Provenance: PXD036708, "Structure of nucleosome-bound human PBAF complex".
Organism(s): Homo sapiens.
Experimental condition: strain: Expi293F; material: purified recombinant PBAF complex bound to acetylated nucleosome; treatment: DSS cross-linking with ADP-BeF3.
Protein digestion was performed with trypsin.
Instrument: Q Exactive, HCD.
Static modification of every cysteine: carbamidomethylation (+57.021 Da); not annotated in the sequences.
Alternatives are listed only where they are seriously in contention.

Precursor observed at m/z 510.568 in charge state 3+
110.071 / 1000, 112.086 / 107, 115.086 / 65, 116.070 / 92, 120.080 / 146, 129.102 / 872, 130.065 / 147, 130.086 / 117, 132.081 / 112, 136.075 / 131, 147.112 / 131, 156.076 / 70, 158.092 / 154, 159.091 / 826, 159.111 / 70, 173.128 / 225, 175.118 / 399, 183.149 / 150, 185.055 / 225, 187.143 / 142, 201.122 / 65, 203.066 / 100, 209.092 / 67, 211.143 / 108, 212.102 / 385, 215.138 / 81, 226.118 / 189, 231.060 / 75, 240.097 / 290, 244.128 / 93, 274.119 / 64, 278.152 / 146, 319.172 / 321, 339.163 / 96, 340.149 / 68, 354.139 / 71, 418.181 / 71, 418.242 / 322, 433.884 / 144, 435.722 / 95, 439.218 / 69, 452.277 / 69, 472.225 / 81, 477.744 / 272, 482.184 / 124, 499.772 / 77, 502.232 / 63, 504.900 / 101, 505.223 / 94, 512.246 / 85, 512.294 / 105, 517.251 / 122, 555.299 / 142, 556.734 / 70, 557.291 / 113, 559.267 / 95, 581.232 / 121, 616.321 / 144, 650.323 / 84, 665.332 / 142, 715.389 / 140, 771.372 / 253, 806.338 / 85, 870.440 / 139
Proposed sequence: DDWN[Deamidated]KVSEHVGSR
Est. probability: 0.99
Not ruled out: none
Modifications: deamidation on N4 | Elemental formula: C64H96N20O24 | Intensity explained: 43% | Bond coverage: 9 of 12 | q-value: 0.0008 | Residues whose order the peaks leave open: W3-N4, S7-E8, G11-S12
Fragment annotation: 175.118 [y1], 319.172 [y3], 418.242 [y4], 555.299 [y5], 278.152 [y5(2+)], 771.372 [y7], 870.440 [y8], 435.722 [y8(2+)], 499.772 [y9(2+)], 650.323 [y11(2+)], 433.884 [y11(3+)], 472.225 [y12(3+)], 231.060 [b2], 556.734 [b9(2+)], 158.092 [y1-NH3], 203.066 [a2], 244.128 [internal N[Deamidated]K], 354.139 [internal SEH], 110.071 [imm. H], 112.086 [imm. R-NH3], 159.091 [imm. W]